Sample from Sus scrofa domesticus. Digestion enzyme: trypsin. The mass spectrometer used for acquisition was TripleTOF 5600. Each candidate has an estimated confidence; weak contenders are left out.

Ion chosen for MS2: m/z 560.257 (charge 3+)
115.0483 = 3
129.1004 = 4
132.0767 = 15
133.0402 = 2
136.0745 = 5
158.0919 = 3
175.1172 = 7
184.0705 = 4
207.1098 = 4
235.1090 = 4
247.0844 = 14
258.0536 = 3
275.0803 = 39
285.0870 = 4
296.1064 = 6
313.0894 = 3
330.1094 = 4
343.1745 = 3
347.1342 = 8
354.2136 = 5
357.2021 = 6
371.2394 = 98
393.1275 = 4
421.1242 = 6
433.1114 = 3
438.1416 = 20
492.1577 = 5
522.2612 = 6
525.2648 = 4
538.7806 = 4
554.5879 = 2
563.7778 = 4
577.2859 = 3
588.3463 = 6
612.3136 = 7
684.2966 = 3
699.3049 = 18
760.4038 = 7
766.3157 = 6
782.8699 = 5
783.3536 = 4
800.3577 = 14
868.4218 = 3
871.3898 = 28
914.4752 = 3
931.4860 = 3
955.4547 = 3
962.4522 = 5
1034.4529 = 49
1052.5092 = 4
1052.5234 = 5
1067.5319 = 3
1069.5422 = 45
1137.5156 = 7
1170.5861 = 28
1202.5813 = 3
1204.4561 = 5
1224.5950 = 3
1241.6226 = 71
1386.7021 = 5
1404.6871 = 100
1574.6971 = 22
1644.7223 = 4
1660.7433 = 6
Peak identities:
- 175.12: y1 +R
- 371.24: y3 +PV
- 357.20: y6²⁺ +RAD
- 1069.54: y10
- 1170.59: y11 +T
- 1241.62: y12 +A
- 1404.69: y13 +Y
- 782.87: y14²⁺ +C(cam)
- 275.08: b2 +NC(cam)
- 438.14: b3 +Y
- 158.09: y1-NH3
- 354.21: y3-NH3
- 868.42: y8-NH3
- 955.45: y9-NH3
- 1052.51: y10-NH3
- 577.29: y11-NH3²⁺
- 1224.60: y12-NH3
- 612.31: y12-H2O²⁺
- 258.05: b2-NH3
- 421.12: b3-NH3
- 492.16: b4-NH3
- 247.08: a2
- 554.59: parent-NH3³⁺
- 235.11: internal YA
- 343.17: internal DRA
- 136.07: imm. Y
Matches:
1. NC(cam)YATPSGDRADPVR	99%
Formula: C68H107N23O25S
Calculated monoisotopic mass: 1677.7529 Da
Explained intensity: 63%
Bonds covered: 8 of 14
Measured neutral mass: 1677.749 Da